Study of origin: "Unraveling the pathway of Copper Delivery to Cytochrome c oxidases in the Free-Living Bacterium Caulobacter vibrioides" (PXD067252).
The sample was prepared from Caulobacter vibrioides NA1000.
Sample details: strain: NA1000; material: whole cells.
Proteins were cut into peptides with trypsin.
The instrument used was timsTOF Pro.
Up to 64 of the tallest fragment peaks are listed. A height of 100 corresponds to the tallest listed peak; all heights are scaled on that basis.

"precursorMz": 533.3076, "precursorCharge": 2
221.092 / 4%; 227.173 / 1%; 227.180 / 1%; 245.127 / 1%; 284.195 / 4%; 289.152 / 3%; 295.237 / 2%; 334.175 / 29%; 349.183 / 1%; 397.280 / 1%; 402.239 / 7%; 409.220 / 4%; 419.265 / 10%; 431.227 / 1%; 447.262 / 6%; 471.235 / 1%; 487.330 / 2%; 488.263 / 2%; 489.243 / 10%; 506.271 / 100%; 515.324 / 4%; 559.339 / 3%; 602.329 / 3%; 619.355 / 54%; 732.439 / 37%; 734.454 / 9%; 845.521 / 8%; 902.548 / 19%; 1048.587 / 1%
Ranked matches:
* YGLLLPFSR - 99%
Chemical formula: C52H80N12O12; Share of listed intensity explained: 89%; From protein: Zinc metalloprotease (CCNA_00921, A0A0H3C6T5); Position in protein: 177-185; Species: Caulobacter vibrioides; Stretches of unproven order: F7-R9
Annotation:
221.092 b2
227.173 internal-LL
245.127 y2-NH3
284.195 internal-GLL
334.175 b3
397.280 internal-GLLL
409.220 y3
419.265 a4
447.262 b4
488.263 y4-H2O
489.243 y4-NH3
506.271 y4
602.329 y5-NH3
619.355 y5
732.439 y6
845.521 y7
902.548 y8